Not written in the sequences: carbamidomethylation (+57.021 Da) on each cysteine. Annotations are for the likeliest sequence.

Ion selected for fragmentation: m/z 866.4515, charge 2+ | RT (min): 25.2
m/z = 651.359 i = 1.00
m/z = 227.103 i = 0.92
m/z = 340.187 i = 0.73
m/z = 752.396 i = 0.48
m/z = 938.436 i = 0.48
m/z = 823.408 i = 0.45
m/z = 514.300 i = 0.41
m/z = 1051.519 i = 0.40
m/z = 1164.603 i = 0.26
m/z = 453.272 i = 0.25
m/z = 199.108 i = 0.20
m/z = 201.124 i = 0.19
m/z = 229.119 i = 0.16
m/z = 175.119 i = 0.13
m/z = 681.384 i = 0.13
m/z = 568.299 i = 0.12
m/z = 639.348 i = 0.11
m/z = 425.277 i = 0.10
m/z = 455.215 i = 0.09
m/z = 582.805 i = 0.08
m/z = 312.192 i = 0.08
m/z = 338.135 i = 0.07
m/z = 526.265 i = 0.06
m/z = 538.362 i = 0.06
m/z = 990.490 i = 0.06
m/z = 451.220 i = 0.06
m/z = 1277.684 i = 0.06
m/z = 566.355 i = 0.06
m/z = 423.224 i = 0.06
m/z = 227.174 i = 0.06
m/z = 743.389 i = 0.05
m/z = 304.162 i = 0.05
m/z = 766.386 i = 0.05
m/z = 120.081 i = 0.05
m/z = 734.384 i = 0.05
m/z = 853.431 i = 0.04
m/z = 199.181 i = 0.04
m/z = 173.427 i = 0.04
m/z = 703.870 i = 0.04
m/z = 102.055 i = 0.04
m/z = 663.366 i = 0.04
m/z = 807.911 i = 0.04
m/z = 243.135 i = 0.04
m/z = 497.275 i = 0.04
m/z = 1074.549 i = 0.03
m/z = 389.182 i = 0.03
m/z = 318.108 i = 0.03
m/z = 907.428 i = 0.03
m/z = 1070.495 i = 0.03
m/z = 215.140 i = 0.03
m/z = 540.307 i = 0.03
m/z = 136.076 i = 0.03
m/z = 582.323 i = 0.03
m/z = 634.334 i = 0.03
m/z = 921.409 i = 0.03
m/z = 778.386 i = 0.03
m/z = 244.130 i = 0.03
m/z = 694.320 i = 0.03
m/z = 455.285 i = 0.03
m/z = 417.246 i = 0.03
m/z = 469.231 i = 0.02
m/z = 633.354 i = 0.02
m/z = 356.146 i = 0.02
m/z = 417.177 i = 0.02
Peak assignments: 175.119 = y1; 304.162 = y2; 417.246 = y3; 514.300 = y4; 651.359 = y5; 766.386 = y6; 823.408 = y7; 938.436 = y8; 1051.519 = y9; 526.265 = y9(2+); 1164.603 = y10; 582.805 = y10(2+); 1277.684 = y11; 639.348 = y11(2+); 703.870 = y12(2+); 752.396 = y13(2+); 229.119 = b2; 455.215 = b4; 568.299 = b5; 681.384 = b6; 497.275 = y4-17; 633.354 = y5-18; 634.334 = y5-17; 921.409 = y8-17; 743.389 = y13-18(2+); 807.911 = y14-18(2+); 663.366 = b6-18; 201.124 = a2; 540.307 = a5; 199.108 = internal EP-28; 199.181 = internal IL-28; 215.140 = internal EI-28; 227.103 = internal EP; 227.174 = internal IL; 243.135 = internal EI; 338.135 = internal EPE-18; 340.187 = internal PEI; 356.146 = internal EPE; 453.272 = internal PEIL; 455.285 = internal ILLD; 469.231 = internal EPEI; 566.355 = internal PEILL; 102.055 = Imm-E
Candidate sequences:
#1 VEPEILLDGDHPIER (0.99)
Mods: none; Monoisotopic mass: 1730.8839 Da; Error: +2.6 ppm; Explained intensity: 89%; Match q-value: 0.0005; Observed mass: 1730.888 Da; Termini: one end was not made by the enzyme

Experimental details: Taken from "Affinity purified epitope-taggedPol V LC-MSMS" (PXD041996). This sample is of Arabidopsis thaliana origin. RNA polymerase V was affinity purified from an Arabidopsis thaliana T87 cell line stably expressing FLAG-tagged NRPE1 and analysed by LC-MS/MS to confirm its subunit composition, supporting a cryo-EM structure of the Pol V elongation complex bound to KTF1. A single run was acquired. Experimental condition: strain: T87 cell line; material: cultured cells; genotype: stably expressing 3xFLAG-10xHis-NRPE1 and GFP; extract: anti-FLAG affinity purified Pol V complex; medium: JPL3 medium. The digest was prepared with trypsin. Acquired on Q Exactive with HCD.